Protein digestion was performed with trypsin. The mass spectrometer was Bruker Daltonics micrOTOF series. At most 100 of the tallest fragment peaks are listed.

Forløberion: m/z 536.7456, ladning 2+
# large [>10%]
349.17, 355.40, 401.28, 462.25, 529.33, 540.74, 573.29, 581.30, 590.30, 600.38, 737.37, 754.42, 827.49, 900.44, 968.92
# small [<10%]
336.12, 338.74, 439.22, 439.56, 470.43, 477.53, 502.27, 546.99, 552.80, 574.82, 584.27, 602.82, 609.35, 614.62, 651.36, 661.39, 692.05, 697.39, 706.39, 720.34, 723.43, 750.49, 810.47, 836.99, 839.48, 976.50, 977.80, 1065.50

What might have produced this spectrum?
1. DGYFQLC[Carbamidomethyl]R[Methyl]	0.90

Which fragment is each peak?
349.17 y2, 462.25 y3, 590.30 y4, 737.37 y5, 900.44 y6, 336.12 b3